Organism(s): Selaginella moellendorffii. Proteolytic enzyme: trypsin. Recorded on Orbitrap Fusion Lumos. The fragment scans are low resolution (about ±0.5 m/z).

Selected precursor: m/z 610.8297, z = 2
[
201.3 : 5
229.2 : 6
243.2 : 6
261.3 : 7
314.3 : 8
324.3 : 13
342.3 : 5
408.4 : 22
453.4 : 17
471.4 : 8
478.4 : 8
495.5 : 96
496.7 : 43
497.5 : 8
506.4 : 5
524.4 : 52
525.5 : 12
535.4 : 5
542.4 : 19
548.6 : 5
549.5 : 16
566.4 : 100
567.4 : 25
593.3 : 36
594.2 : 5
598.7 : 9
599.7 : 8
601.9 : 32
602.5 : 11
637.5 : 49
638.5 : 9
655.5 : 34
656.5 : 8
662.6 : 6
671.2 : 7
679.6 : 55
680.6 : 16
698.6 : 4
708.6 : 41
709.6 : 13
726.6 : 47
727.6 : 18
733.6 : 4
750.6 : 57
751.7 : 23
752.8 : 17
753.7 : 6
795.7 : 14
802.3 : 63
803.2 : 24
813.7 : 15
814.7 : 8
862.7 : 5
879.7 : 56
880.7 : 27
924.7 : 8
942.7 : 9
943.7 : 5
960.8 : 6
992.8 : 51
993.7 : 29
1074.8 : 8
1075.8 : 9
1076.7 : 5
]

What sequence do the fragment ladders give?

Precursor at m/z 610.8297 and 2+, hence neutral mass 1219.645 Da.

y ladder from the C-terminus, baseline water + proton = 19.018:
y2 261.3: +242.3 = a gap that may be E + L/I, or K/Q + N (this step gives no order)
y3 408.4: +147.1 = F
y4 495.5: +87.1 = S
y5 566.4: +70.9 = A
y6 679.6: +113.2 = L/I
y7 750.6: +71.0 = A
y8 879.7: +129.1 = E
y9 992.8: +113.1 = L/I
Subtracting the last y ion from MH+: 227.9 = a gap that may be D + L/I, or E + V, or M + P, or N + N (this step gives no order)

The b series is read from the N-terminus and starts from a proton (1.007):
b2 229.2: +228.2 = a gap that may be D + L/I, or E + V, or M + P, or N + N (this step gives no order)
b3 342.3: +113.1 = L/I
b4 471.4: +129.1 = E
b5 542.4: +71.0 = A
b6 655.5: +113.1 = L/I
b7 726.6: +71.1 = A
b8 813.7: +87.1 = S
b9 960.8: +147.1 = F
Interval from the last b ion to the full peptide (MH+ less H2O): 241.8 = a gap that may be E + L/I, or K/Q + N (this step gives no order)

So far the sequence reads [228.2 Da]LEALASF[242.3 Da], with masses in place of the unread parts. Mass does not tell L from I, so L stands for either.

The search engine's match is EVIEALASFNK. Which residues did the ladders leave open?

EV accounts for the 228.2 gap (calc. 228.111).
NK accounts for the 242.3 gap (calc. 242.138).
Total: 1219.645 Da calculated, 1219.645 Da from the precursor.

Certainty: 99%
Fragment assignments:
566.4,y5
495.5,y4
750.6,y7
879.7,y8
679.6,y6
524.4,b5-18
992.8,y9
637.5,b6-18
726.6,b7
708.6,b7-18
655.5,b6
601.9,precursor-18^2
993.7,y9 M+1
880.7,y8 M+1
567.4,y5 M+1
751.7,y7 M+1
408.4,y3
542.4,b5
727.6,b7 M+1
453.4,b4-18
680.6,y6 M+1
549.5,y5-17
813.7,b8
795.7,b8-18
324.3,b3-18
709.6,b7-18 M+1
525.5,b5-18 M+1
638.5,b6-18 M+1
942.7,b9-18
478.4,y4-17
314.3,a3
656.5,b6 M+1
1074.8,b10 or y10-17
471.4,b4
814.7,b8 M+1
261.3,y2
960.8,b9
243.2,y2-18
662.6,y6-17
229.2,b2
862.7,y8-17
943.7,b9-18 M+1
342.3,b3
201.3,a2
548.6,y5-18
733.6,y7-17
698.6,a7